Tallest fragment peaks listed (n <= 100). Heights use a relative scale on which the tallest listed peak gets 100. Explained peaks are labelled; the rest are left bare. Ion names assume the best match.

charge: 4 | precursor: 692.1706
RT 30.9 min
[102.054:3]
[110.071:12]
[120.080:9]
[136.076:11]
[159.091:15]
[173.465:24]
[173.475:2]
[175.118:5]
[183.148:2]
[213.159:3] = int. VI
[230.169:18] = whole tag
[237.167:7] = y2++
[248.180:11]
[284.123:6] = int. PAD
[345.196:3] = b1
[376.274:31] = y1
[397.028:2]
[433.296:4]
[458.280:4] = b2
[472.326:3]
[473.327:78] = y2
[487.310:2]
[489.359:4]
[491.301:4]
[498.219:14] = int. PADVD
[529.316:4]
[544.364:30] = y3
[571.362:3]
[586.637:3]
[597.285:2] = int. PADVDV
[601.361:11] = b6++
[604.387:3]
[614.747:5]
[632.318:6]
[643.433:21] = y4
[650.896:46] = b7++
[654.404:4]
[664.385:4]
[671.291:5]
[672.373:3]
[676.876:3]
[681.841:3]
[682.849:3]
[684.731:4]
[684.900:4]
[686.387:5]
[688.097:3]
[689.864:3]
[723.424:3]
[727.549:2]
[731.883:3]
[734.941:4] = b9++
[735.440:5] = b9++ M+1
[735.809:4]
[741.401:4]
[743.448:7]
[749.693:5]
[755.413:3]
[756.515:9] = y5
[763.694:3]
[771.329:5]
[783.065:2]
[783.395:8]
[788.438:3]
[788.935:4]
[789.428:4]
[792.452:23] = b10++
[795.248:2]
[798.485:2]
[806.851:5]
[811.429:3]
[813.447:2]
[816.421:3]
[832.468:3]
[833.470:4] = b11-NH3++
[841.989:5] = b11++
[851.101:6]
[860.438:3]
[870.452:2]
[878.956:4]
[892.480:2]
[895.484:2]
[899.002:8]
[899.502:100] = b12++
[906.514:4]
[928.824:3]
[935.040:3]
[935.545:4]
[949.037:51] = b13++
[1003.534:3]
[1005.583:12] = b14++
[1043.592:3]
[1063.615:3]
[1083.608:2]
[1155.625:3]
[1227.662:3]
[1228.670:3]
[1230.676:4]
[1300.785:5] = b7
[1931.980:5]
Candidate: [+229.1629]-DLTK[+229.1629]VE[+57.0215]VPADVDVILVAPK[+229.1629] (weak)
Observed mass: 2764.653 Da

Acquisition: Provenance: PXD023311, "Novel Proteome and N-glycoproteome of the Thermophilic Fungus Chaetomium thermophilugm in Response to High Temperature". Sample origin: Thermochaetoides thermophila. Conditions of this sample: strain: CGMCC 3.17990; material: mycelium; medium: CCM medium; time: 3 days growth; temperature: 30, 50 and 55 °C mixed in one TMT set; fraction: 4. Cleavage enzyme: trypsin. Which instrument and fragmentation? Q Exactive Plus and HCD.